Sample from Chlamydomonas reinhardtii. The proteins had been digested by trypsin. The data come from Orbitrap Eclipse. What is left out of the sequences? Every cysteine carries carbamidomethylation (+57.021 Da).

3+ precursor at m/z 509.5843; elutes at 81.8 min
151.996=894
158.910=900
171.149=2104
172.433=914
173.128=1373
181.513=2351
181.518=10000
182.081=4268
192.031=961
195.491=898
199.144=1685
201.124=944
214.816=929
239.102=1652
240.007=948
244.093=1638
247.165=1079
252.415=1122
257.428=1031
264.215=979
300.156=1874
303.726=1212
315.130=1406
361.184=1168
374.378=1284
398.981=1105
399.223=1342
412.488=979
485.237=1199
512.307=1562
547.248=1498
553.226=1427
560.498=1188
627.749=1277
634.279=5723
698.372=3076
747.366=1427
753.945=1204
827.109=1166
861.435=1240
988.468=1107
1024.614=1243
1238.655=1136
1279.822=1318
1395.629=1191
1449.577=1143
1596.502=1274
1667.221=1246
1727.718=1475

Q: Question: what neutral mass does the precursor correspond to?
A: The m/z less the proton mass (1.00728), all multiplied by 3, is 1525.731 Da.

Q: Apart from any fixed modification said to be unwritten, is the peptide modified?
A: No reportable modification.

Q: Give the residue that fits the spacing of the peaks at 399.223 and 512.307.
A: It works out to 113.084, which fits leucine or isoleucine (L/I) (residue mass 113.084).

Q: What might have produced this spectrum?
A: {"VVEALADYLADQGY": 0.99}

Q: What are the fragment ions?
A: y1 182.081, y2 239.102, y5 553.226, b2 199.144, b4 399.223, b5 512.307, b7 698.372, b8 861.435, a2 171.149, VEA internal 300.156, ADQ internal 315.130

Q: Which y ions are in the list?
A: y1, y2 and y5.